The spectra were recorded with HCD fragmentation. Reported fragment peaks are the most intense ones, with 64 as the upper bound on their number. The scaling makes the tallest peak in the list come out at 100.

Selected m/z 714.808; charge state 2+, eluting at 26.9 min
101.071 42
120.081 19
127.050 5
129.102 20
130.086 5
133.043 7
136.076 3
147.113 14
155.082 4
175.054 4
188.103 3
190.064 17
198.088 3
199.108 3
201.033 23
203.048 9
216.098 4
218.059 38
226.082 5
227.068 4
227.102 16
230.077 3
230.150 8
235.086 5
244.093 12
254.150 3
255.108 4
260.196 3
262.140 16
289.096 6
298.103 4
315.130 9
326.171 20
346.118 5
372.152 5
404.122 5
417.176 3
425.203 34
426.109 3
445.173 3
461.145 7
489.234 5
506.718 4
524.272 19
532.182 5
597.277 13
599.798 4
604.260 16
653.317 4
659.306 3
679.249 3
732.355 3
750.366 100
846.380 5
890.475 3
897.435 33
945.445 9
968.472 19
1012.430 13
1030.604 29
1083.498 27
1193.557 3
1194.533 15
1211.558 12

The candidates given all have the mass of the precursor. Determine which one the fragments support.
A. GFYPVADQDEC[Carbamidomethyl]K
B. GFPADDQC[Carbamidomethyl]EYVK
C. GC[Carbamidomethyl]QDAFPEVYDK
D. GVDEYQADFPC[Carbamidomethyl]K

Answer: C (GC[Carbamidomethyl]QDAFPEVYDK). b and y ions that find a matching peak: 1 for A, 1 for B, 15 for C and 1 for D.

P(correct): 0.99
Labelled peaks:
y6 750.366
immonium Q 101.071
b2 218.059
y3 425.203
y7 897.435
y9 1083.498
int. PEV 326.171
y1-H2O 129.102
y4 524.272
y8 968.472
immonium F 120.081
a2 190.064
int. PEVYD 604.260
int. PE 227.102
y2 262.140
y10-NH3 1194.533
y1 147.113
y10-H2O²⁺ 597.277
y10 1211.558
int. QD 244.093
int. QDA 315.130
immonium C(cam) 133.043
b4 461.145
int. C[Carbamidomethyl]Q 289.096
y1-NH3 130.086
int. C[Carbamidomethyl]QD 404.122
b3 346.118
int. PEVY 489.234
b5 532.182
y5 653.317
int. QD-CO 216.098
y10-H2O 1193.557
b6 679.249
immonium Y 136.076
y6-H2O 732.355
int. PE-CO 199.108